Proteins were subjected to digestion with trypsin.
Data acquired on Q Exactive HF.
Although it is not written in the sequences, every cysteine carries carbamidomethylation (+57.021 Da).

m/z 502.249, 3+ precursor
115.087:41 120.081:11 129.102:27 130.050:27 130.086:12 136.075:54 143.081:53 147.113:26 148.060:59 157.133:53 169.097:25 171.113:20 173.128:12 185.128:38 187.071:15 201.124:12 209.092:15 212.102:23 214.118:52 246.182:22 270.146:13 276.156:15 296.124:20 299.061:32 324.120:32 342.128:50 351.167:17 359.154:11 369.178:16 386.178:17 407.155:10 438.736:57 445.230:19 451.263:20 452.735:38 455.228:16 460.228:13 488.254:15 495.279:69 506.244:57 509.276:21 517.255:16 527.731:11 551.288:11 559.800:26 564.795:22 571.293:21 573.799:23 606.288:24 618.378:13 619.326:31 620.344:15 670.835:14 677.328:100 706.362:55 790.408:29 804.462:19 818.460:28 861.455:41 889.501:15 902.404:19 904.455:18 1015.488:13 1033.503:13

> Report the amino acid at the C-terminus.
That is glutamate (E).

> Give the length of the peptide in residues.
13 amino acid residues.

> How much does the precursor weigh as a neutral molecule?
1503.725 Da, from (m/z − 1.00728) × 3.

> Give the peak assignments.
m/z 148.060: y1 +E
m/z 359.154: y3 +PN
m/z 386.178: b3 +RND
m/z 571.293: b5 +GK
m/z 904.455: b8 +YGL
m/z 452.735: b8(2+)
m/z 509.276: b9(2+) +I
m/z 573.799: b10(2+) +E
m/z 130.050: y1-18
m/z 342.128: y3-17
m/z 551.288: y10-18(2+)
m/z 564.795: b10-18(2+)
m/z 670.835: b12-17(2+)
m/z 136.075: imm(Y)

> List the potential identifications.
RNDGKYGLIEPNE (99%)

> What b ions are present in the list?
b3, b5, b8, b9 and b10.

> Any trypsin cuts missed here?
The enzyme failed to cut after R1 and K5, giving a count of 2.

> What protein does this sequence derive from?
Ribosome hibernation promoting factor (hpf, A0ABM5M1D2), residues 176 to 188.

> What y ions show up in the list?
y1 and y3.